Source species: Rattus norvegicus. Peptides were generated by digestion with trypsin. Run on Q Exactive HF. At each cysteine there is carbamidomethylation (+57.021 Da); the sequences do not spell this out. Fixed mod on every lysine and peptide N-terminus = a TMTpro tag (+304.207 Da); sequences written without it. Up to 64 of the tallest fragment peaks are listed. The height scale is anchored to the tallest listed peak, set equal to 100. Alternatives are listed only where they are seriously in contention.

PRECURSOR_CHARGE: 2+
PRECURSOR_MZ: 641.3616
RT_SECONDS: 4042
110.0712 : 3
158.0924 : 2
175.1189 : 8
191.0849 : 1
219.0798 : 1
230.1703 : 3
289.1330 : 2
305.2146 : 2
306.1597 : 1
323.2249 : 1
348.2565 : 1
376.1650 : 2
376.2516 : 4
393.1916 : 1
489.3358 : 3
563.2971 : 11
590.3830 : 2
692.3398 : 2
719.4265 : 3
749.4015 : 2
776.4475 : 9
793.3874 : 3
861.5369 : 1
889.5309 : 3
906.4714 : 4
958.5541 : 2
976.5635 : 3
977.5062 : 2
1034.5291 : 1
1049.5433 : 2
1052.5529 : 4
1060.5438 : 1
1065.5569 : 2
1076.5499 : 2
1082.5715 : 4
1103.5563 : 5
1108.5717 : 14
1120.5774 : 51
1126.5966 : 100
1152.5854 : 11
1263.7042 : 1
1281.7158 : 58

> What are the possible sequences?
ALTEGLSMR (99%)

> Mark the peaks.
{"y1-NH3": 158.0924, "y1": 175.1189, "y2-NH3": 289.1330, "cleaved tag": 305.2146, "y2": 306.1597, "a1": 348.2565, "y3-NH3": 376.1650, "b1": 376.2516, "y3": 393.1916, "b2": 489.3358, "y5": 563.2971, "b3": 590.3830, "y6": 692.3398, "b4": 719.4265, "b5": 776.4475, "y7": 793.3874, "a6": 861.5369, "b6": 889.5309, "y8": 906.4714, "b7-H2O": 958.5541, "b7": 976.5635, "p": 1281.7158}

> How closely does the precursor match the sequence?
Compared with the calculated m/z (641.3614), the error amounts to +0.3 ppm.